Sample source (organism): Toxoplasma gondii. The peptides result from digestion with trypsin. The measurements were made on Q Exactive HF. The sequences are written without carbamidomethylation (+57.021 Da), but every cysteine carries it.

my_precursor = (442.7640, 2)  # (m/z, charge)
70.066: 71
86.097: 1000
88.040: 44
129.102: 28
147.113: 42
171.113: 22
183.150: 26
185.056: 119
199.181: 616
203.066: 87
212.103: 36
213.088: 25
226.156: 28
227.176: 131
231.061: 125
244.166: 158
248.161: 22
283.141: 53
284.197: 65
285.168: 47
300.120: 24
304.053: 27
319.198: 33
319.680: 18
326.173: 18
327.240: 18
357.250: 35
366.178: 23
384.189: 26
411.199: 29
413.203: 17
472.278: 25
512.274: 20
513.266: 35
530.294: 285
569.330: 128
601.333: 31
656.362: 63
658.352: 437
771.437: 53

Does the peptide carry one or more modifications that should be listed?
Nope.

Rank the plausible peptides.
LLGAPNATK
Certainty: 0.99
Not ruled out: none in contention

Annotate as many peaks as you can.
P immonium 70.066
L/I immonium 86.097
y1-H2O 129.102
y1 147.113
internal LG 171.113
a2 199.181
internal PN 212.103
b2 227.176
y2 248.161
internal APN 283.141
b3 284.197
y3 319.198
internal PNAT 384.189
y5-NH3 513.266
y5 530.294
y6 601.333
y7 658.352
y8 771.437
Likely also present: DDSPDLPK (2+, m/z 443.71): b2 231.061, y2 244.166, y3 357.250, y4 472.278, y5 569.330, y6 656.362